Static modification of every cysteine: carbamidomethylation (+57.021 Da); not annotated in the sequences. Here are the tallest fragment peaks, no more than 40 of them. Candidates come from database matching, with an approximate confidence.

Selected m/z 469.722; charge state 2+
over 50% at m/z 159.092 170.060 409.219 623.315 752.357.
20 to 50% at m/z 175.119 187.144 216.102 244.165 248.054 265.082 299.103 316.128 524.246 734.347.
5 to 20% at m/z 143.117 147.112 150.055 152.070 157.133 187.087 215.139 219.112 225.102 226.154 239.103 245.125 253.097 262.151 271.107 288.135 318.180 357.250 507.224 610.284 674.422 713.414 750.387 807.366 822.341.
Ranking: {"WEVDFSR": 0.99}
Calculated mass: 937.4294 Da
Explained intensity: 49%
Cleavages seen: 6 of 6
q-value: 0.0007
Precursor neutral mass: 937.429 Da
Peak assignments: 159.092 (imm W), 175.119 (y1+), 245.125 (y2-NH3+), 262.151 (y2+), 288.135 (a2+), 316.128 (b2+), 409.219 (y3+), 507.224 (y4-NH3+), 524.246 (y4+), 623.315 (y5+), 734.347 (y6-H2O+), 752.357 (y6+)

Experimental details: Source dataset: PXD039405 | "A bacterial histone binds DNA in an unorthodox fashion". Sample conditions: organism: Bdellovibrio bacteriovorus; material: cells; extract: whole cell extract; method: Q Exactive, HCD, 120 min gradient. Protein cleavage by trypsin. Note that fragmentation was by HCD.